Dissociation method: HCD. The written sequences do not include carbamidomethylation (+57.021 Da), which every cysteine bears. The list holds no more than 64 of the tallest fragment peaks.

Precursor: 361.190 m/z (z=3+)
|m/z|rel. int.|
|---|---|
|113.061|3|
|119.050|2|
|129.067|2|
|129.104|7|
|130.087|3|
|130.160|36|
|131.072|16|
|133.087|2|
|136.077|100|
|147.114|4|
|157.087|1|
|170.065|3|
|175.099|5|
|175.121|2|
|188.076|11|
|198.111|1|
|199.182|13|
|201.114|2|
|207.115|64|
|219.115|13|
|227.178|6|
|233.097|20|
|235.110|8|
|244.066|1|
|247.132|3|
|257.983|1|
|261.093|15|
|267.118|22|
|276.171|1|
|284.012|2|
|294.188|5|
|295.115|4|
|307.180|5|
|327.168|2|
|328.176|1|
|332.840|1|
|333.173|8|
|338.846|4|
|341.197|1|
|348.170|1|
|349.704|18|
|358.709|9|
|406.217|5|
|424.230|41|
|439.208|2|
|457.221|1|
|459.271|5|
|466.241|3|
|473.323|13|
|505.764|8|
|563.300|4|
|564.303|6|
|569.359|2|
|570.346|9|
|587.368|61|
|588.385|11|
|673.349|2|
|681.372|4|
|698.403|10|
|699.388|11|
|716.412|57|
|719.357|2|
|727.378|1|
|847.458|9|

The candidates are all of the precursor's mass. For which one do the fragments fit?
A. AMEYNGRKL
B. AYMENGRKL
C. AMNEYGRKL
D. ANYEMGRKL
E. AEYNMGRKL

Candidate B: AYMENGRKL. The b and y ion matches total 4 for A, 9 for B, 2 for C, 2 for D and 2 for E.

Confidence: high, 99%
Fragment matches: immonium Y = 136.077; a2 = 207.115; int. ME-CO = 233.097; b2 = 235.110; int. ME = 261.093; int. YM-CO = 267.118; y5++ = 294.188; int. YM = 295.115; int. NGR = 328.176; y6-H2O++ = 349.704; y6++ = 358.709; y7++ = 424.230; int. ENGR = 457.221; y4 = 473.323; y8++ = 505.764; y5-NH3 = 570.346; y5 = 587.368; y6-H2O = 698.403; y6-NH3 = 699.388; y6 = 716.412; y7 = 847.458